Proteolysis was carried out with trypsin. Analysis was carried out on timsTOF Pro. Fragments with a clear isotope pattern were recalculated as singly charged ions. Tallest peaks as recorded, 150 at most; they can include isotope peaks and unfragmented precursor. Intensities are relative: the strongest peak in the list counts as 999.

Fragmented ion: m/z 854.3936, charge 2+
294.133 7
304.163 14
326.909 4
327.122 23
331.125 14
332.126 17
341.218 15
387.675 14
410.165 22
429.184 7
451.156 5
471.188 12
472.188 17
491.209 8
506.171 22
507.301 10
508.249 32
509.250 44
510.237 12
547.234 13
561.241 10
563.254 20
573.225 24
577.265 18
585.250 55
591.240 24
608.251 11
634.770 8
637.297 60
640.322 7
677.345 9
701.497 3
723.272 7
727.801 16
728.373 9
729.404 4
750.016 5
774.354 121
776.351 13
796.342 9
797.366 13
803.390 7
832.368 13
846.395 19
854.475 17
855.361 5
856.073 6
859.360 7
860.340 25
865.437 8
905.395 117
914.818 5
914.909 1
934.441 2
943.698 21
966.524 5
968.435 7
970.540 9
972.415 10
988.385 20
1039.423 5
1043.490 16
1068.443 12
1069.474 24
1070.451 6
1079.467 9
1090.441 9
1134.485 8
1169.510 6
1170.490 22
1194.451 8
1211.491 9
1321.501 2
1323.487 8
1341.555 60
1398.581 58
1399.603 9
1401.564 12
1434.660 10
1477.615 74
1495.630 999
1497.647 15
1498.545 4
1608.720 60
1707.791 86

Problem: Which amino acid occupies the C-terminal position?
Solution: R = arginine.

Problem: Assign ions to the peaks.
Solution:
y2 +ER	304.16
y4 +GF	508.25
y5 +E	637.30
y6 +H	774.35
y7 +M	905.40
y8 +Y	1068.44
y9 +T	1169.51
y9++	585.25
y11 +GD	1341.56
y12 +G	1398.58
y13 +P	1495.63
y14 +L	1608.72
b7	640.32
b8 +Y	803.39
b9 +M	934.44
y13-H2O	1477.62
y14-NH3++	796.34
prec	1707.79
int(GGDT)	331.13
int(PGGDTY)	591.24

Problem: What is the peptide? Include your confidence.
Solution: VLPGGDTYMHEGFER (confidence 99%)

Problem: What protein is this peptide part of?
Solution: Anthrax toxin receptor 1 (ANTXR1, Q9H6X2), residues 112 to 126.